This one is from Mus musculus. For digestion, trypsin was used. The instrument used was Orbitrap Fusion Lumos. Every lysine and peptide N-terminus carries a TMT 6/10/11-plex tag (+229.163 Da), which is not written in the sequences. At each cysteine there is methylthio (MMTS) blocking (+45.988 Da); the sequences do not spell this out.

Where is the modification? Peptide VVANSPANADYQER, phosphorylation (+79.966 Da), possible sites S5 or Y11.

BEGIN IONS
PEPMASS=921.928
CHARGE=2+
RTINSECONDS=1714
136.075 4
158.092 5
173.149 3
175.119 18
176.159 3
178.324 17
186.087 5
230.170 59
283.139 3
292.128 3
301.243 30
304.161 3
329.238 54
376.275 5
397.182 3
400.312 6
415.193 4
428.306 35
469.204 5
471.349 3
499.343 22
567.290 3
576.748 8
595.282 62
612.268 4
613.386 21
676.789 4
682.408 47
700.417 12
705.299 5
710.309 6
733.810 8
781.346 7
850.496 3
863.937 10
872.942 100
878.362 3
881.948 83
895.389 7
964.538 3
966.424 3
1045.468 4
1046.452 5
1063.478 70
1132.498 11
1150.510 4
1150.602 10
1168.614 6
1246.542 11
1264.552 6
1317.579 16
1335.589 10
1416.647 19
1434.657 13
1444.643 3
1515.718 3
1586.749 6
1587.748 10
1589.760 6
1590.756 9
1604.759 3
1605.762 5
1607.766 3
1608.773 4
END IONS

Ion evidence (y4 at 595.282, y6 at 781.346 and y9 at 1063.478) fits S5, not Y11. The site is S5, and the peptide is written VVANS[Phospho]PANADYQER.

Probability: 0.99
Peak identities:
872.942	p-H3PO4++
1063.478	y9
595.282	y4
230.170	tag ion
329.238	b1
682.408	b5-H3PO4
428.306	b2
301.243	a1
499.343	b3
613.386	b4
1416.647	y13-H3PO4
175.119	y1
1317.579	y12-H3PO4
1132.498	y10-H3PO4
1246.542	y11-H3PO4
1150.602	b10-H3PO4
781.346	y6
895.389	y7
710.309	y5
400.312	a2
1046.452	y9-NH3
186.087	int(AN)
158.092	y1-NH3
469.204	int(PANAD)
1045.468	y9-H2O
136.075	Y immonium
415.193	y3-NH3
850.496	b7-H3PO4
964.538	b8-H3PO4
878.362	y7-NH3
283.139	int(PAN)
966.424	y8
471.349	a3
304.161	y2
292.128	int(YQ)